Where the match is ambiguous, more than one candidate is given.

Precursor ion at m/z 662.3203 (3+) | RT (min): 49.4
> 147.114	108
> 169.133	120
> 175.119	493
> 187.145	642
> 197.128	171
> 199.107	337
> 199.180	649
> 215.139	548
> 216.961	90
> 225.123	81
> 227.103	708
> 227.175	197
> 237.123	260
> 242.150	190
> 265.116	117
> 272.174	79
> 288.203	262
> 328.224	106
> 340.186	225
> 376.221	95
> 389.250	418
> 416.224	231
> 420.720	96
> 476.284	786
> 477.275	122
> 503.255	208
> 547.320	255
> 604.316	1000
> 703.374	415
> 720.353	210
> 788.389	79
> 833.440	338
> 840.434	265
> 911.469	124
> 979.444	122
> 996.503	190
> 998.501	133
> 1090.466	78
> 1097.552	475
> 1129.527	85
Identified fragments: y(1) +R at 175.119, y(4) +PSG at 416.224, y(5) +S at 503.255, y(7) +VT at 703.374, y(8) +H at 840.434, y(8)^2 at 420.720, y(9) +A at 911.469, y(10) +S at 998.501, b(3) +IPE at 340.186
Shortlist:
1. IPEINSSDMSAHVTSPSGR	99%
Mods: none
Formula: C81H133N25O31S
Monoisotopic mass: 1983.9320 Da
Matched intensity: 20%
Backbone bonds with an ion: 8 of 18
Observed mass: 1983.939 Da

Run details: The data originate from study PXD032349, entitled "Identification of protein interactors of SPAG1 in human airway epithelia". Sample species: Homo sapiens. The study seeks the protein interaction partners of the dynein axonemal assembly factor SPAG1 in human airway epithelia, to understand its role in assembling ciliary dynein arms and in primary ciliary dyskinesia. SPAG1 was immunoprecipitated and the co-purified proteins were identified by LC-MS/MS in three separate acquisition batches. Protease used: trypsin. MS instrument: Q Exactive HF | fragmentation: HCD.